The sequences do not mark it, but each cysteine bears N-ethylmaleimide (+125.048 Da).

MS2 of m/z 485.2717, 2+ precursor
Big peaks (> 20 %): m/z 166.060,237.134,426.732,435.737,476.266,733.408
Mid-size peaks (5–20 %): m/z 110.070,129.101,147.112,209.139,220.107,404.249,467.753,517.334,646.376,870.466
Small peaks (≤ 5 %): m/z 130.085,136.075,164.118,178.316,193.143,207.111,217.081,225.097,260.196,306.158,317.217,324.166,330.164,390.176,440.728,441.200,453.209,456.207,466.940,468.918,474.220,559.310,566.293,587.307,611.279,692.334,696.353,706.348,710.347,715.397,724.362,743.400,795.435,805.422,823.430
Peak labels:
110.070,immonium H
129.101,y1-H2O
130.085,y1-NH3
147.112,y1
209.139,a2
217.081,internal-SE
225.097,internal-HS
237.134,b2
260.196,y2
306.158,b3-H2O
317.217,y3
324.166,b3
330.164,internal-SEI
404.249,y4
426.732,y8-H2O++
435.737,y8++
453.209,b4
476.266,parent-H2O++
517.334,y5
566.293,b5
646.376,y6
692.334,b7-H2O
710.347,b7
715.397,y7-H2O
733.408,y7
795.435,a8
805.422,b8-H2O
823.430,b8
870.466,y8
Peptide: VHSEISGLK, probability 99%
Chemical formula: C42H72N12O14; Calculated mass: 968.5291 Da; Bonds covered: 8 of 8; Residues whose order the peaks leave open: none

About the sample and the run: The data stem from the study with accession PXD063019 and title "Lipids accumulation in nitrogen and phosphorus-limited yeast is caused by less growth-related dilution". Species listed for the study: Yarrowia lipolytica and Rhodotorula toruloides. Recorded for this sample: strain: IFO0880; material: cells; method: label-free data-dependent acquisition, Orbitrap Fusion Lumos. Peptides were produced with trypsin as the protease. The fragmentation method was HCD.